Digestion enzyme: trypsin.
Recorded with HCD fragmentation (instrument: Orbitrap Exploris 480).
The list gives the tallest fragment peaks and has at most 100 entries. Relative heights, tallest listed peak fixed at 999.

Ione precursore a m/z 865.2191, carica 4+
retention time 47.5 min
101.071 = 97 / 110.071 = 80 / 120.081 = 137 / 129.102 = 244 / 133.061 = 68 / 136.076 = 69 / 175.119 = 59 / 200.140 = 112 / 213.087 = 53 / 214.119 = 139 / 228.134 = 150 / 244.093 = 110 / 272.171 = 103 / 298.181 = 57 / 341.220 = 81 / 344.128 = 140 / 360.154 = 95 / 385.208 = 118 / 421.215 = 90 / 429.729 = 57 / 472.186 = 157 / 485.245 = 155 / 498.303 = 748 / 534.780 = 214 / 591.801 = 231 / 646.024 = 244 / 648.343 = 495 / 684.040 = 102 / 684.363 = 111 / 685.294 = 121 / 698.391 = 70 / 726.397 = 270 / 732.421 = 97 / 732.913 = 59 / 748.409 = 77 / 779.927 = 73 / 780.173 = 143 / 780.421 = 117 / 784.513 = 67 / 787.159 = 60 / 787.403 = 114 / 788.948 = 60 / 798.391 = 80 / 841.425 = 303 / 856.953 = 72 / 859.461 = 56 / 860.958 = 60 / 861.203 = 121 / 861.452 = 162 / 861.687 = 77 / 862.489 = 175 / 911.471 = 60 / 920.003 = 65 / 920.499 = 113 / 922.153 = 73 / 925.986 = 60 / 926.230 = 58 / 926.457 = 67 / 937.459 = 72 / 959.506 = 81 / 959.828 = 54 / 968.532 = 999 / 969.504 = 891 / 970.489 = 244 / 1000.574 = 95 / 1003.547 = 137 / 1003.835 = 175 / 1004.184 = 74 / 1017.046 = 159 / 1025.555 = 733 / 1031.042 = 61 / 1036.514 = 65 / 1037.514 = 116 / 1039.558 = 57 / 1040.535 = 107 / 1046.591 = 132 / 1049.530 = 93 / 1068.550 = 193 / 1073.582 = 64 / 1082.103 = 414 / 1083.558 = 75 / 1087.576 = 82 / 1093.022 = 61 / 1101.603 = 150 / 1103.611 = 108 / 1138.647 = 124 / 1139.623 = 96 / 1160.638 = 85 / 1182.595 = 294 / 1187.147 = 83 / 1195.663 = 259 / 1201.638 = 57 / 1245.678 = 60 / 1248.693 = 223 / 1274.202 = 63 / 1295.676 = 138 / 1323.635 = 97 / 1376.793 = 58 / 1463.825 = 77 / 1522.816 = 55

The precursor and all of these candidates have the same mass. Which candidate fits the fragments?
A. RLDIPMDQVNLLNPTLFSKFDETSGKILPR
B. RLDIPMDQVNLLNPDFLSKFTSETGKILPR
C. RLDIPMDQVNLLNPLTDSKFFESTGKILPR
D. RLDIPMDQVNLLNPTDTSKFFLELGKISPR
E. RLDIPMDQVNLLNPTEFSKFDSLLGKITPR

The answer is B, RLDIPMDQVNLLNPDFLSKFTSETGKILPR.

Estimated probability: 0.99
Peak labels:
175.119  y1 +R
272.171  y2 +P
784.513  y7
1000.574  y9 +SE
1248.693  y11 +FT
1376.793  y12 +K
1463.825  y13 +S
732.421  y13++
788.948  y14++ +L
862.489  y15++ +F
920.003  y16++ +D
968.532  y17++ +P
646.024  y17+++
1025.555  y18++ +N
684.040  y18+++
1082.103  y19++ +L
1138.647  y20++ +L
1195.663  y21++ +N
498.303  b4
298.181  b5++ +P
726.397  b6 +M
841.425  b7 +D
421.215  b7++
485.245  b8++ +Q
1068.550  b9 +V
534.780  b9++
1182.595  b10 +N
591.801  b10++
1295.676  b11 +L
648.343  b11++
1522.816  b13 +LN
1017.046  y18-NH3++
1073.582  y19-NH3++
1187.147  y21-NH3++
860.958  prec-NH3++++
200.140  int(QV-CO)
213.087  int(PD)
214.119  int(VN)
228.134  int(QV)
244.093  int(DQ)
341.220  int(NLL)
344.128  int(PMD)
360.154  int(PDF)
472.186  int(PMDQ)
685.294  int(PMDQVN)
101.071  immonium Q
120.081  immonium F
861.203  prec-NH3++++ isotope
861.452  prec-NH3++++ 2nd isotope
920.499  y16++ isotope